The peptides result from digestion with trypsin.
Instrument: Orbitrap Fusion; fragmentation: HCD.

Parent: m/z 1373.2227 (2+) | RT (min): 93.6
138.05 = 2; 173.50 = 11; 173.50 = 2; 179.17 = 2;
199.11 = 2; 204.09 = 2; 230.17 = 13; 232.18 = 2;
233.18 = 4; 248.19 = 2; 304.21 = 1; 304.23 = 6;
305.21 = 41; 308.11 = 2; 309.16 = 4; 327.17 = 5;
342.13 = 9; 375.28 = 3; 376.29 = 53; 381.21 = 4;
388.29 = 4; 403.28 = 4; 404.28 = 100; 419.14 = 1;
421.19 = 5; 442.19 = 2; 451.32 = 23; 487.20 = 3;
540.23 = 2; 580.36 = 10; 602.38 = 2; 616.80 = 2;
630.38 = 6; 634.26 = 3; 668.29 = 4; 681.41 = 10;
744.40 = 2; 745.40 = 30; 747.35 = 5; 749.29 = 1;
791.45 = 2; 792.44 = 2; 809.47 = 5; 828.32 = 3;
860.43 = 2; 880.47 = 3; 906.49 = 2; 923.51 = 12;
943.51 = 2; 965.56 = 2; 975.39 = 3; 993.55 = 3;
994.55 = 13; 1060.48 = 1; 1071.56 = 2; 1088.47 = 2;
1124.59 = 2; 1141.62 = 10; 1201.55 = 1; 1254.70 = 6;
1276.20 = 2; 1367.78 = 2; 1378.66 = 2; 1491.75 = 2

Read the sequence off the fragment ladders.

Precursor neutral mass is 2744.431 Da (m/z 1373.2227, charge state 2+).

y series, C-terminal end first, starting from the mass of water plus a proton (19.018):
y1 451.32: +432.30 = K(+304.21)
y2 580.36: +129.04 = E
y3 681.41: +101.05 = T
y4 809.47: +128.06 = Q
y5 923.51: +114.04 = N
y6 994.55: +71.04 = A
y7 1141.62: +147.07 = F
y8 1254.70: +113.08 = L/I
y9 1367.78: +113.08 = L/I
MH+ exceeds the last y ion by 1377.66, corresponding to an unresolved gap

Stepping through the b ions from the N-terminus, beginning from a proton (1.007):
b1 404.28: +403.27 = V with the terminal +304.21
b3 630.38: +226.10 = a gap, perhaps E + P
b4 745.40: +115.02 = D
b6 943.51: +198.11 = a gap, perhaps P + T
b7 1071.56: +128.05 = Q
b9 1378.66: +307.10 = a gap, perhaps C(+57.02) + F
b10 1491.75: +113.09 = L/I

Putting the steps together: [TMTpro]-V[226.10 Da]D[198.11 Da]Q[307.10 Da]LLFANQTEK[TMTpro]. This is not a full sequence. L is written for L/I.

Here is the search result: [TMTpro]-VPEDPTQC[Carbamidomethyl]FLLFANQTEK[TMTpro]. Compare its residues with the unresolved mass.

226.10: PE, 226.095 by calculation
198.11: PT, 198.100 by calculation
307.10: C[Carbamidomethyl]F, 307.099 by calculation
Calculated mass 2744.434 Da; observed 2744.431 Da.

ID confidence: 0.99
Labelled peaks:
m/z 404.28: b1+
m/z 376.29: a1+
m/z 305.21: tag ion
m/z 745.40: b4+
m/z 451.32: y1+
m/z 994.55: y6+
m/z 923.51: y5+
m/z 681.41: y3+
m/z 580.36: y2+
m/z 1141.62: y7+
m/z 342.13: int PED
m/z 630.38: b3+
m/z 1254.70: y8+
m/z 747.35: int PTQC[Carbamidomethyl]FL
m/z 421.19: int C[Carbamidomethyl]FL
m/z 327.17: int PTQ
m/z 809.47: y4+
m/z 668.29: int PEDPTQ
m/z 309.16: int PTQ-H2O
m/z 634.26: int PTQC[Carbamidomethyl]F
m/z 487.20: int PTQC[Carbamidomethyl]
m/z 199.11: int PT
m/z 540.23: int PEDPT
m/z 791.45: y4-H2O+
m/z 906.49: y5-NH3+
m/z 1378.66: b9+
m/z 442.19: int DPTQ
m/z 1491.75: b10+
m/z 943.51: b6+
m/z 792.44: y4-NH3+
m/z 1124.59: y7-NH3+
m/z 1367.78: y9+
m/z 1071.56: b7+
m/z 308.11: int C[Carbamidomethyl]F
m/z 602.38: a3+